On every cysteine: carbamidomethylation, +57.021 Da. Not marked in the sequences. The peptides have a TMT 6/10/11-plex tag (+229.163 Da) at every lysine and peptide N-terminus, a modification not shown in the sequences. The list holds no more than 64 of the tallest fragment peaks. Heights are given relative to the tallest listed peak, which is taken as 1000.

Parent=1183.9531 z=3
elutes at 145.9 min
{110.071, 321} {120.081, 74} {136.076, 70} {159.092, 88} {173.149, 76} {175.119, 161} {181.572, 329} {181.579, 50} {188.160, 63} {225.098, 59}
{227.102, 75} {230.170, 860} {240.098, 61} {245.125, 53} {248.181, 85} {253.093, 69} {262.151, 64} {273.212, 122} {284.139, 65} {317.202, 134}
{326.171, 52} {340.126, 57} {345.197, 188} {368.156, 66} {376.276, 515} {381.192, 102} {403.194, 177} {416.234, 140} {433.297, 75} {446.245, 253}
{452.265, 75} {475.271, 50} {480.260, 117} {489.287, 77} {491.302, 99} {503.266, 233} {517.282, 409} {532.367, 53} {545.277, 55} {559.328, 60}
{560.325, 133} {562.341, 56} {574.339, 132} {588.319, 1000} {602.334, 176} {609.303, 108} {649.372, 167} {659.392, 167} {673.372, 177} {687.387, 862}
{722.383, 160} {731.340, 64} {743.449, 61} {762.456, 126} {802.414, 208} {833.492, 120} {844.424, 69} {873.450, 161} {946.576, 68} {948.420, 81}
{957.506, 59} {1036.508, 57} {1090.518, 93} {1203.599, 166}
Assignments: 376.28 is y1 +K | 491.30 is y2 +D | 562.34 is y3 +A | 649.37 is y4 +S | 762.46 is y5 +L | 833.49 is y6 +A | 946.58 is y7 +L | 317.20 is b1 +S | 446.25 is b2 +E | 517.28 is b3 +A | 588.32 is b4 +A | 687.39 is b5 +V | 489.29 is a3 | 560.33 is a4 | 659.39 is a5 | 225.10 is SH internal | 253.09 is HD internal | 284.14 is PW internal | 340.13 is SHD internal | 381.19 is PPW internal | 480.26 is VPPW internal | 609.30 is PPWVE internal | 110.07 is imm. H | 159.09 is imm. W | 230.17 is intact tag
First choice: SEAAVPPWVESHDEETIQQQILALSADK (confidence 0.90)
Mods: only the fixed ones; Calculated mass: 3548.8404 Da; Precursor error: -0.8 ppm; Bond coverage: 12 of 27; From protein: Synapse-associated protein 1 (Syap1, Q9D5V6); Protein's organism: Mus musculus; Observed mass: 3548.837 Da

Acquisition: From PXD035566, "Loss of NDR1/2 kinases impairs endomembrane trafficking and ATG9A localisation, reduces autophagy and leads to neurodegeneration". The sample derives from Mus musculus. Sample details: strain: C57BL/6J background; material: hippocampus; time: postnatal day 20; extract: total proteome (phospho-enrichment flow-through), high-pH reversed-phase fraction; tmt mix: 5 control and 5 Ndr1/2 double knockout hippocampi; fraction: high-pH fraction 4. Cleaved with trypsin. Measured on Orbitrap Eclipse (HCD).